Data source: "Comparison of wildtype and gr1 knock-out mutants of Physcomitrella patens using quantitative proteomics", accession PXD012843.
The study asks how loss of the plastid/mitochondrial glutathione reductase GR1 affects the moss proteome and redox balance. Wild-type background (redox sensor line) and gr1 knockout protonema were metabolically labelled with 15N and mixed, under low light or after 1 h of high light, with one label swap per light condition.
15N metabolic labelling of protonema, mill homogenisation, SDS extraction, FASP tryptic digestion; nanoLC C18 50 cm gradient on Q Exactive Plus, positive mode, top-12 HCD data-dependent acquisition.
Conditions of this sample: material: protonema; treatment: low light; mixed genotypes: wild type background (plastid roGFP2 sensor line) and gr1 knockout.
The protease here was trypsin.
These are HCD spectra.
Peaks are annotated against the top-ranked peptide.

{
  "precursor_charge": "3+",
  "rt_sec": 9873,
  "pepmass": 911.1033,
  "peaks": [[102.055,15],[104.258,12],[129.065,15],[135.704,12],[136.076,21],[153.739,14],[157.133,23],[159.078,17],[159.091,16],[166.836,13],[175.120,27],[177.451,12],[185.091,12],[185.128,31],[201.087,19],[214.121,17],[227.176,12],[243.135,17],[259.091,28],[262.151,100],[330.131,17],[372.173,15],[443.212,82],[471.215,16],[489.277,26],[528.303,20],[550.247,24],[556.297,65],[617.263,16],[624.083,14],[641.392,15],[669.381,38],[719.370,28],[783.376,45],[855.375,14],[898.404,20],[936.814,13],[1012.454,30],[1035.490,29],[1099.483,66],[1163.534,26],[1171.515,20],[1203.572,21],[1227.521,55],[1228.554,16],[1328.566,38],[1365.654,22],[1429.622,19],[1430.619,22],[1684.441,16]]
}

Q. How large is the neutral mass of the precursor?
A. A neutral mass of 2730.288 Da follows from (m/z − 1.00728) × 3.

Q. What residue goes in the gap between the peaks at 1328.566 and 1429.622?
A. The match is threonine (T): gap 101.056, residue mass 101.048.

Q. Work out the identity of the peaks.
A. {"y1 +R": 175.120, "y2 +S": 262.151, "y4 +QV": 489.277, "y6 +FM(ox)": 783.376, "y7 +D": 898.404, "y8 +N": 1012.454, "y9 +S": 1099.483, "y9++": 550.247, "y11 +GA": 1227.521, "y12 +T": 1328.566, "y13 +T": 1429.622, "b2 +IA": 185.128, "b4 +EE": 443.212, "b5 +L": 556.297, "b6 +I": 669.381, "b11": 1203.572, "y9-CH4SO": 1035.490, "y11-CH4SO": 1163.534, "a2": 157.133, "a5": 528.303, "internal GA": 129.065, "internal TG": 159.078, "internal AE": 201.087, "internal LI": 227.176, "internal EL": 243.135, "internal EE": 259.091, "internal AEE": 330.131, "internal EEL": 372.173, "imm(E)": 102.055, "imm(Y)": 136.076, "y13 isotope": 1430.619}

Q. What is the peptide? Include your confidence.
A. IAEELIYGAENVTTGASNDFM(ox)QVSR
Confidence in the match: secure, 99%

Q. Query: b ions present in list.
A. b2, b4, b5, b6 and b11.

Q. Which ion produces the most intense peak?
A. Assignment for m/z 262.151: y2, i.e. the last 2 residues (SR), charge 1+.